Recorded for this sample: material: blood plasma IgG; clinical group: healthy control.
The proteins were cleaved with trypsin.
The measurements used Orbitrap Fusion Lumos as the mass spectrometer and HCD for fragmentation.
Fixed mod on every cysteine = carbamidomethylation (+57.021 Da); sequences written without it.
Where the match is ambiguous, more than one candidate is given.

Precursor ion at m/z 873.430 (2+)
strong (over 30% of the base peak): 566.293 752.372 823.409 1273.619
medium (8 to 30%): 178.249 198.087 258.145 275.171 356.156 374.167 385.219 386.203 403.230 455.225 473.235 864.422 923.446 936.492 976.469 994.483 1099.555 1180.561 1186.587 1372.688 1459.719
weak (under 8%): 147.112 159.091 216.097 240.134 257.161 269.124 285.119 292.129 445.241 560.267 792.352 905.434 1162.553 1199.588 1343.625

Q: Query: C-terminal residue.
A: Lysine, written K.

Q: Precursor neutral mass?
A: 1744.845 Da, obtained as 2 × (m/z − 1.00728).

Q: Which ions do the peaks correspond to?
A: 147.112 (y(1)); 275.171 (y(2)); 403.230 (y(3)); 566.293 (y(4)); 752.372 (y(5)); 823.409 (y(6)); 936.492 (y(7)); 1099.555 (y(8)); 1186.587 (y(9)); 1273.619 (y(10)); 1372.688 (y(11)); 1459.719 (y(12)); 374.167 (b(4)); 473.235 (b(5)); 560.267 (b(6)); 923.446 (b(9)); 994.483 (b(10)); 1180.561 (b(11)); 1343.625 (b(12)); 257.161 (y(2)-H2O); 258.145 (y(2)-NH3); 385.219 (y(3)-H2O); 386.203 (y(3)-NH3); 269.124 (b(3)-H2O); 356.156 (b(4)-H2O); 455.225 (b(5)-H2O); 792.352 (b(8)-H2O); 905.434 (b(9)-H2O); 976.469 (b(10)-H2O); 1162.553 (b(11)-H2O); 445.241 (a(5)); 864.422 (precursor-H2O(2+)); 198.087 (internal SQ-H2O); 216.097 (internal SQ); 292.129 (internal YQ); 159.091 (W immonium)

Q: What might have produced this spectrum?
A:
#1 ASQSVSSYLAWYQQK: confident, 99%

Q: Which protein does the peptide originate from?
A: Immunoglobulin kappa variable 3D-11 (IGKV3D-11, A0A0A0MRZ8), residues 45 to 59; the same sequence is also encoded elsewhere (other genes: 1).

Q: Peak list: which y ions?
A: y1, y2, y3, y4, y5, y6, y7, y8, y9, y10, y11 and y12.

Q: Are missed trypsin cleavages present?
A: There are none.

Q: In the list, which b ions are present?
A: b4, b5, b6, b9, b10, b11 and b12.